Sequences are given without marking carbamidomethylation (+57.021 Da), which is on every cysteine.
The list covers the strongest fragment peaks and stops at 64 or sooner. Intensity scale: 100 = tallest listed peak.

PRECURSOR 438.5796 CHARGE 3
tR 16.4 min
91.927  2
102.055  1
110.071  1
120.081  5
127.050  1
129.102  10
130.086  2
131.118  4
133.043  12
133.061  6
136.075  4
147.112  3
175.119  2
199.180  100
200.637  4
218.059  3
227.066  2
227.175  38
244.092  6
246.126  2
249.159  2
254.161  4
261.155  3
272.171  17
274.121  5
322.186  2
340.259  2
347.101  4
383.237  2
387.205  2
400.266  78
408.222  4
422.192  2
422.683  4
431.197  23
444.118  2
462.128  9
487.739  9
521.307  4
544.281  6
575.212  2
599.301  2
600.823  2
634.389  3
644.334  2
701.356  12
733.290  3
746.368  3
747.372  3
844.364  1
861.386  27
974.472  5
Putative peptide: LLLICGEDPRK (99%)
Modifications: only the fixed ones
Molecular formula: C57H100N16O17S
Monoisotopic mass: 1312.7173 Da
Matched intensity: 82%
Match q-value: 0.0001
Source protein: Biotin and thiamin synthesis associated (Cthe_0654, A3DD60)
Taxon: Acetivibrio thermocellus
Order not fixed by the main ion series: E7-D8, P9-R10
Matched peaks: 147.112 y1; 400.266 y3; 200.637 y3++; 644.334 y5; 701.356 y6; 861.386 y7; 431.197 y7++; 974.472 y8; 487.739 y8++; 544.281 y9++; 600.823 y10++; 227.175 b2; 340.259 b3; 129.102 y1-H2O; 130.086 y1-NH3; 383.237 y3-NH3; 844.364 y7-NH3; 422.192 y7-H2O++; 422.683 y7-NH3++; 199.180 a2; 218.059 internal CG; 246.126 internal IC-CO; 254.161 internal PR; 274.121 internal IC; 347.101 internal CGE; 387.205 internal LIC; 462.128 internal CGED; 102.055 imm. E; 133.043 imm. C(cam)

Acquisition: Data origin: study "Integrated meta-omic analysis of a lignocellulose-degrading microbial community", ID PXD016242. The digest was prepared with trypsin. Instrument: Q Exactive; fragmentation: HCD.